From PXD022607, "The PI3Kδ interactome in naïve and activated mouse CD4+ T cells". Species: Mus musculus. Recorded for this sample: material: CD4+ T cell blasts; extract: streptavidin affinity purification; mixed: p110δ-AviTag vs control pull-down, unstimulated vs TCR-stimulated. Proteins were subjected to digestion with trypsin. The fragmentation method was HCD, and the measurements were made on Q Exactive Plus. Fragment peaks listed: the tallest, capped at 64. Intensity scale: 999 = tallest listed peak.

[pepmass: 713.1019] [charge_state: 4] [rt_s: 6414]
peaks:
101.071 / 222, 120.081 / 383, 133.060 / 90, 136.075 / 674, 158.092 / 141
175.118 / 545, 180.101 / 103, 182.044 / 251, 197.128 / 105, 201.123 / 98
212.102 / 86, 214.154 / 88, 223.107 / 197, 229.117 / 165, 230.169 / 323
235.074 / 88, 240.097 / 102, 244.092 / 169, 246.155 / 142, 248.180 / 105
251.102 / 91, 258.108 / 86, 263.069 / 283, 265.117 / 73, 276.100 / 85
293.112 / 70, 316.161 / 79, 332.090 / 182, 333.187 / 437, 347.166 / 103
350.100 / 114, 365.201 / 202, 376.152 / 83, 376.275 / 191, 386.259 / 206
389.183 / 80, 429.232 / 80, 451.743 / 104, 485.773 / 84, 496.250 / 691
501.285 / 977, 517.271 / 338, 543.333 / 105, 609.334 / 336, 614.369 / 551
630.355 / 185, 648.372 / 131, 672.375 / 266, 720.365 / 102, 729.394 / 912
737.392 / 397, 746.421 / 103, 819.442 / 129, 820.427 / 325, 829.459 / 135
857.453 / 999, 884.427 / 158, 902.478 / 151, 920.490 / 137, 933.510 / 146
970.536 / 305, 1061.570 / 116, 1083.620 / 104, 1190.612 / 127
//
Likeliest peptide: (+229.16)-GVDLDQLLDM(+15.99)SYEQLM(+15.99)QLYSAR
Certainty: 99%
Close rivals: none close
Modified residues: a TMT 6/10/11-plex tag on the N-terminus, oxidation on M10 and oxidation on M16
Monoisotopic mass: 2848.3826 Da
Error: -1.4 ppm
Share of listed intensity explained: 76%
Bond coverage: 14 of 21
Protein match: Small ribosomal subunit protein uS19 (Rps15, P62843)
Protein positions: 19-40
Organism: Mus musculus
Explained peaks:
  101.071 Q immonium
  136.075 Y immonium
  158.092 y1-NH3
  175.118 y1
  201.123 internal DL-CO
  223.107 internal SY-CO
  229.117 internal DL
  230.169 intact tag
  235.074 internal M(+15.99)S
  240.097 internal EQ-H2O
  244.092 internal DQ
  246.155 y2
  251.102 internal SY
  258.108 internal EQ
  263.069 internal DM(+15.99)
  265.117 internal YE-CO
  276.100 internal M(+15.99)Q
  293.112 internal YE
  316.161 y3-NH3
  332.090 internal DM(+15.99)S-H2O
  333.187 y3
  350.100 internal DM(+15.99)S
  376.152 internal LDM(+15.99)
  386.259 b2
  389.183 internal QLM(+15.99)
  496.250 y4
  501.285 b3
  609.334 y5
  614.369 b4
  720.365 y6-NH3
  729.394 b5
  737.392 y6
  820.427 y7-CH4SO
  829.459 a6
  857.453 b6
  884.427 y7
  933.510 y8-CH4SO
  970.536 b7
  1061.570 y9-CH4SO
  1083.620 b8
  1190.612 y10-CH4SO